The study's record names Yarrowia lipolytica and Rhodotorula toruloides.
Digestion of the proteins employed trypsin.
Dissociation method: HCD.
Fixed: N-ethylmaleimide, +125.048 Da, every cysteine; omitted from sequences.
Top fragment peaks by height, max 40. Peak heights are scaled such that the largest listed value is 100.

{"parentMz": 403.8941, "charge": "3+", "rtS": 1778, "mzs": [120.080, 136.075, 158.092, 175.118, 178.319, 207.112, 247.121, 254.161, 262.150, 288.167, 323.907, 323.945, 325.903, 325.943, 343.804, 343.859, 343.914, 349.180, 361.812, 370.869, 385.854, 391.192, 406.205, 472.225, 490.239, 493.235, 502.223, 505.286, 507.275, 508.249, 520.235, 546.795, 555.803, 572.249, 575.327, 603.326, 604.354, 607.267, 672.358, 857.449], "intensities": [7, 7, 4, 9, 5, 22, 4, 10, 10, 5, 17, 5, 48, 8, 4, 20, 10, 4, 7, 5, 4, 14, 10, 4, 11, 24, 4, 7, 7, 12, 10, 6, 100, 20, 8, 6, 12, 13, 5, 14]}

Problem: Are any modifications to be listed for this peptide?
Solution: No.

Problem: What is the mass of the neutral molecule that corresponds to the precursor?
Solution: The value is 1208.660 Da, the product of (m/z − 1.00728) and 3.

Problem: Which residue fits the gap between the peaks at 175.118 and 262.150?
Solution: The residue mass of serine (S) is 87.032, which matches the gap of 87.032.

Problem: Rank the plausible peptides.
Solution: {"VPRPPGLSGSSR": 0.99}

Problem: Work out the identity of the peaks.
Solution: 555.803 y11^2, 493.235 y5, 857.449 y9, 604.354 b6, 254.161 internal-PR, 406.205 y4, 262.150 y2, 175.118 y1, 505.286 internal-PRPPG, 507.275 y10^2, 546.795 y11-18^2, 370.869 y11^3, 349.180 y3, 158.092 y1-17, 247.121 y5^2